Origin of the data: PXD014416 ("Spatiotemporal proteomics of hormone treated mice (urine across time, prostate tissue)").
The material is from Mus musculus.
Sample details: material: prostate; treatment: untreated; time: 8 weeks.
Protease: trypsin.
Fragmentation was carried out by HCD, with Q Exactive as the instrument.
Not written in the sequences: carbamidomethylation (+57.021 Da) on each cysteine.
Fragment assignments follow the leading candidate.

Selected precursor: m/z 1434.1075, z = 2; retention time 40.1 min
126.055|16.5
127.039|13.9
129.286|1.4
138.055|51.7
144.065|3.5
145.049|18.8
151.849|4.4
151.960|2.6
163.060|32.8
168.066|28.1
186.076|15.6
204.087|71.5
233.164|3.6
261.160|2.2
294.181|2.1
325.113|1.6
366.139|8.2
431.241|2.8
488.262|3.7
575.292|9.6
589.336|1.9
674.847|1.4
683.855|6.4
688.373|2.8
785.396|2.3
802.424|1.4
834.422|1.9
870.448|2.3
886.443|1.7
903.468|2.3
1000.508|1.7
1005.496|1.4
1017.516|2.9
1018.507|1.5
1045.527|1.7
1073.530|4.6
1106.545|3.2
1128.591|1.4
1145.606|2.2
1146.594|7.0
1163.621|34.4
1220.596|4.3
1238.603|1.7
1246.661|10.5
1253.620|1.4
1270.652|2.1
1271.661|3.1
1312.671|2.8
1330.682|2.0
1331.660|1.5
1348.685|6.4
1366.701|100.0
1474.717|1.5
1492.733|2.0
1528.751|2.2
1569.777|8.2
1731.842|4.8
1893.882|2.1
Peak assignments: Y1 at 1366.701, oxonium HexNAc at 204.087, oxonium HexNAc fragment at 138.055, Y0 at 1163.621, oxonium HexNAc-2H2O at 168.066, oxonium HexNAc-H2O at 186.076, y5 at 575.292, Y2 at 1569.777, oxonium HexHexNAc at 366.139, Y1++ at 683.855, Y3 at 1731.842, y4 at 488.262, a2 at 233.164, oxonium HexNAc fragment at 144.065, b9 at 1017.516, y6 at 688.373, y3 at 431.241, y7-NH3 at 785.396, b8 at 870.448, y8 at 903.468, b2 at 261.160, y2 at 294.181, Y4 at 1893.882, b5 at 589.336, y8-NH3 at 886.443, y7 at 802.424
Leading candidate: IFTN(+1702.58)ISGHFK picked at isotope +1
P(correct): 90%
PTMs: an N-glycan of composition HexNAc2Hex8 on N4
Calculated monoisotopic mass: 2865.1948 Da
Bond coverage: 8 of 9
Protein match: Mucin-2 (Fcgbpl1, E9PVG8)
Precursor neutral mass: 2866.200 Da (M+1 peak)